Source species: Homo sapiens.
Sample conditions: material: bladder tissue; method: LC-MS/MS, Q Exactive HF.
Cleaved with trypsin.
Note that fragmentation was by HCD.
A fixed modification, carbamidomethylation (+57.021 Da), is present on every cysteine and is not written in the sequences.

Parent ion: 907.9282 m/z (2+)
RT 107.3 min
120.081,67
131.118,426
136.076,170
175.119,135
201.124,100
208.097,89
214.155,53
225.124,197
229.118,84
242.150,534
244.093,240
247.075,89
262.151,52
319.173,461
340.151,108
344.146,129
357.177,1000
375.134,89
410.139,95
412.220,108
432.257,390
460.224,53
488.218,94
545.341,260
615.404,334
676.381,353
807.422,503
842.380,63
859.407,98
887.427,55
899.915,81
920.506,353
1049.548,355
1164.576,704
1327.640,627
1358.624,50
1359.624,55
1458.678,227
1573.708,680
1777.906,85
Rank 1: LQDMYDELMMIIGSR 0.99
PTMs: none; Molecular formula: C77H127N19O25S3; Precursor mass error: +0.3 ppm; Explained intensity: 82%; Species: Homo sapiens
Annotated peaks: y1 = 175.119, y2 = 262.151, y3 = 319.173, y4 = 432.257, y5 = 545.341, y6 = 676.381, y7 = 807.422, y8 = 920.506, y9 = 1049.548, y10 = 1164.576, y11 = 1327.640, y12 = 1458.678, y13 = 1573.708, b2 = 242.150, b3 = 357.177, b4 = 488.218, y14-H2O^2 = 842.380, b2-NH3 = 225.124, b3-NH3 = 340.151, a2 = 214.155, a4 = 460.224, int. QD = 244.093, int. DM = 247.075, int. QDM = 375.134, int. DMY = 410.139, imm. Y = 136.076